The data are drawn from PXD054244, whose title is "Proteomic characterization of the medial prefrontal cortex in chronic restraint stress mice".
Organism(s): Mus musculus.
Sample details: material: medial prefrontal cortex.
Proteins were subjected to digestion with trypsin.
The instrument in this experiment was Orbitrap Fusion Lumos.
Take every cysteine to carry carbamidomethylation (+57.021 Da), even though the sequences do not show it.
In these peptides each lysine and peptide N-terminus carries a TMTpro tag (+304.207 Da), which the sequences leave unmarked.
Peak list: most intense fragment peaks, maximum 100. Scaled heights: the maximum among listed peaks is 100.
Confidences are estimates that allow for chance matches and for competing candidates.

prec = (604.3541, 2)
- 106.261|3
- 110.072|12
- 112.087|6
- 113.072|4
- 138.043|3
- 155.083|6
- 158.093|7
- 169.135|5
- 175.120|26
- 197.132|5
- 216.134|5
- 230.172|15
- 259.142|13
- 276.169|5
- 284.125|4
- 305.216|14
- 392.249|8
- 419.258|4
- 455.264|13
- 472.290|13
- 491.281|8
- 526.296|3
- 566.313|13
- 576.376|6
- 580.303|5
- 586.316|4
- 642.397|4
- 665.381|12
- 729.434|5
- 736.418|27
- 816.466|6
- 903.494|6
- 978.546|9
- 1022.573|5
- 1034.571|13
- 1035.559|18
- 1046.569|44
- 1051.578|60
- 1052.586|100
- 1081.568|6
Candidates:
#1 SSSVAPVTR	99%
Formula: C45[13C]7H91N13[15N]2O17
Calculated mass: 1206.6893 Da
Share of listed intensity explained: 34%
Cleavages seen: 7 of 8
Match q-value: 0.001
Order not shown by the fragments: P6-V7
Identified fragments: 112.087 Imm-R-NH3, 158.093 y1-NH3, 175.120 y1, 259.142 y2-NH3, 276.169 y2, 305.216 tag ion, 392.249 b1, 455.264 y4-NH3, 472.290 y4, 526.296 y5-NH3, 566.313 b3, 642.397 y6, 665.381 b4, 729.434 y7, 736.418 b5, 816.466 y8